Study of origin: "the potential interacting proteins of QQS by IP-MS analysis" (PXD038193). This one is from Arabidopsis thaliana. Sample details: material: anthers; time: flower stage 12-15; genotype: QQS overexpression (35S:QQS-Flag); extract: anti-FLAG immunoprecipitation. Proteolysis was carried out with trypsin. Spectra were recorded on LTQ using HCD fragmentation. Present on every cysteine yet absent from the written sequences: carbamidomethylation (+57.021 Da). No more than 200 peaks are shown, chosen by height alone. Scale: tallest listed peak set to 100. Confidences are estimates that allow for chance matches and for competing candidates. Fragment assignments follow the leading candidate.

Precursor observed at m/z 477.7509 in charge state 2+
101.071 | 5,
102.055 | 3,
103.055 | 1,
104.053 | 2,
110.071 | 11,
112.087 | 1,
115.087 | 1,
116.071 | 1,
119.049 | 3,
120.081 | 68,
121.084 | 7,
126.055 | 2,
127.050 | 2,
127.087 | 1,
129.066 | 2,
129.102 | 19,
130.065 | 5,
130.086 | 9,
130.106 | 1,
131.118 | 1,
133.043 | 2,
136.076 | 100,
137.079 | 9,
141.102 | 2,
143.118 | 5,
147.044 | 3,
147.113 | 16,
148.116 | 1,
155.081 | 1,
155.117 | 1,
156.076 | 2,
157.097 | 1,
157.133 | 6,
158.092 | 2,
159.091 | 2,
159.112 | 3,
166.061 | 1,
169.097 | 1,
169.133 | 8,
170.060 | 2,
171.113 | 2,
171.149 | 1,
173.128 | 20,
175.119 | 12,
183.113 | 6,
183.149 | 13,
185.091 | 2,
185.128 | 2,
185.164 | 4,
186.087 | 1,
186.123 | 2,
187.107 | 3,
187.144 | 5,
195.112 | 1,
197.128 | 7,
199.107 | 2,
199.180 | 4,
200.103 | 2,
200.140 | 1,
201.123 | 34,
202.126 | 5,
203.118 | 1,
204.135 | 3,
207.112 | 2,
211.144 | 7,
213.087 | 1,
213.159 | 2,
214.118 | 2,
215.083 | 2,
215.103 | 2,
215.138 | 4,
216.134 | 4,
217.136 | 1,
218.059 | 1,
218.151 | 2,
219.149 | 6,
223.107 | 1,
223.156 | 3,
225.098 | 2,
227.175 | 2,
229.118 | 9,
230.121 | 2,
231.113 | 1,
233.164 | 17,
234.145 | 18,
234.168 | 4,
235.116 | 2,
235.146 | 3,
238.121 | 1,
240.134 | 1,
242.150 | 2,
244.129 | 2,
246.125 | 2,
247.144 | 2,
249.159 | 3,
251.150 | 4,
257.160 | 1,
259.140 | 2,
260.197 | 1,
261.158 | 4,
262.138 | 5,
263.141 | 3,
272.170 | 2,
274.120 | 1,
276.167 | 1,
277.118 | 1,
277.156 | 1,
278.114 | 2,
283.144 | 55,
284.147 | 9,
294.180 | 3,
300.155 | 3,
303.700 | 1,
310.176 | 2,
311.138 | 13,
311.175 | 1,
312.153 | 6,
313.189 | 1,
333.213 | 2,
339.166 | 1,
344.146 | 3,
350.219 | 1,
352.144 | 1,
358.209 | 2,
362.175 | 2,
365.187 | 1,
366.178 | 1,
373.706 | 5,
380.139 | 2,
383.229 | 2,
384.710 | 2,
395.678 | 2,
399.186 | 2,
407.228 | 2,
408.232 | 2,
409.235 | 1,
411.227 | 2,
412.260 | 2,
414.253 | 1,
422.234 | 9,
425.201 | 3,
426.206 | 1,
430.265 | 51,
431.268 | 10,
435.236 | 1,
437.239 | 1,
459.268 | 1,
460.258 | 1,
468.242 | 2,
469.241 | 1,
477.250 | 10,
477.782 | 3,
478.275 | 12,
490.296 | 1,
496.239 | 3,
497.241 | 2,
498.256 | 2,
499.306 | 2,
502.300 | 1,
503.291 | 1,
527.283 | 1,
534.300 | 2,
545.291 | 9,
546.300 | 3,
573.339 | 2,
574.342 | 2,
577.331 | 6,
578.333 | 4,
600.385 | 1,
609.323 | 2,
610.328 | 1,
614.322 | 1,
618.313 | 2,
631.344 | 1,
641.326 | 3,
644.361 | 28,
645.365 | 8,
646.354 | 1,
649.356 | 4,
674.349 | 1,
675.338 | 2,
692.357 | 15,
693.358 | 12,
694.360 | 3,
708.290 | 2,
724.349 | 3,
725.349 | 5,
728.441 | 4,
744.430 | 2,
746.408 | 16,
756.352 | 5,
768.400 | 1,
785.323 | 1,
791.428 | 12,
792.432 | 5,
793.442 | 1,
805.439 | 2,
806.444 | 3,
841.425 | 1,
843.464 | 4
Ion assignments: y1 +K (147.113), y2 +S (234.145), y3 +V (333.213), y4 +P (430.265), y5 +D (545.291), y6 +V (644.361), y7 +F (791.428), b2 +YF (311.138), y1-H2O (129.102), y1-NH3 (130.086), y2-H2O (216.134), y5-H2O (527.283), a2 (283.144), int(VS-CO) (159.112), int(VS-H2O) (169.097), int(PV-CO) (169.133), int(DP-CO) (185.091), int(VS) (187.107), int(PV) (197.128), int(DP) (213.087), int(VD) (215.103), int(FV-CO) (219.149), int(FV) (247.144), int(VDP) (312.153), int(DPVS) (399.186), Imm-F (120.081), Imm-Y (136.076), Imm-F M+1 (121.084), y1-H2O M+1 (130.106), Imm-Y M+1 (137.079), y1 M+1 (148.116), y2-H2O M+1 (217.136), y2 M+1 (235.146), a2 M+1 (284.147), y4 M+1 (431.268), y6 M+1 (645.365), y7 M+1 (792.432), y7 M+2 (793.442)
Sequence: YFVDPVSK - 99%
Mass error: +1.5 ppm
Matched intensity: 49%
Observed mass: 953.487 Da
Residues whose order the peaks leave open: none